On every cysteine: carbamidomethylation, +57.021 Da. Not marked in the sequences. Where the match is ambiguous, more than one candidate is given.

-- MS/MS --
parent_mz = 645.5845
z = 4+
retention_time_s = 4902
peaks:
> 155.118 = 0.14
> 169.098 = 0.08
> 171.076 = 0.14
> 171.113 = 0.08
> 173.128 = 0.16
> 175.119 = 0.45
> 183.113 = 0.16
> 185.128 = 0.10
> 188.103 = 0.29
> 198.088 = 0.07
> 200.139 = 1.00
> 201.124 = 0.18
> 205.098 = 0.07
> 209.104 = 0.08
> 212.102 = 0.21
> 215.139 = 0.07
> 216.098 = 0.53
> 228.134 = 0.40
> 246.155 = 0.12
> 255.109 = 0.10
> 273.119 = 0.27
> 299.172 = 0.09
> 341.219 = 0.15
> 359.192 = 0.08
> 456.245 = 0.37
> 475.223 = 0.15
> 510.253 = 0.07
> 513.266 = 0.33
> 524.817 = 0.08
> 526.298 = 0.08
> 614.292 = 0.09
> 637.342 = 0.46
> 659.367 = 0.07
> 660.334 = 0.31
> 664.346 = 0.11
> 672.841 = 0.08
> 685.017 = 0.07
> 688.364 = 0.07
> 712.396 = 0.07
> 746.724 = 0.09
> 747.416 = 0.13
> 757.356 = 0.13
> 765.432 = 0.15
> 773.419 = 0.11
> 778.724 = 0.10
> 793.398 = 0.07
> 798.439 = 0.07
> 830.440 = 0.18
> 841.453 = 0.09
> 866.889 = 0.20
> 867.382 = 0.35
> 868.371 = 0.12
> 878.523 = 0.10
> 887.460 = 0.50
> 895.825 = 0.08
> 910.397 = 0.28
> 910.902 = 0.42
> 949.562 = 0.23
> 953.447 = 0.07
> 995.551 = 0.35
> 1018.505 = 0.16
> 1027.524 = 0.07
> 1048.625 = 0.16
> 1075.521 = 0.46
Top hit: NIIANPNCSTAQM[Oxidation]VVALKPLHDR via the M+1 peak (probable)
Mods: oxidation on M13 | Molecular formula: C109H184N34O34S2 | Calculated mass: 2577.3156 Da | Explained intensity: 38% | Cleavages seen: 11 of 22 | Precursor neutral mass: 2578.309 Da (M+1 peak) | Order not fixed by the main ion series: N1-I2, A4-N5, P6-C8, S9-T10, A11-V14, P19-D22
Interpreted peaks: y1 at 175.119, a2 at 200.139, y3-H2O^2+ at 205.098, b2 at 228.134, y2-NH3 at 273.119, int(IAN) at 299.172, b3 at 341.219, y9^2+ at 524.817, b5 at 526.298, y5 at 637.342, y18^3+ at 685.017, y13^2+ at 747.416, y6 at 765.432, y15^2+ at 841.453, y7 at 878.523, y8 at 949.562, y18-NH3^2+ at 1018.505, y9 at 1048.625, y19-NH3^2+ at 1075.521

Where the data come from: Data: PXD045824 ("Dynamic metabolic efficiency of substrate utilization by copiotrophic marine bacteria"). The study covers Alteromonas macleodii and Ruegeria pomeroyi DSS-3. The proteins had been digested by trypsin. Analysis was carried out on Orbitrap Fusion.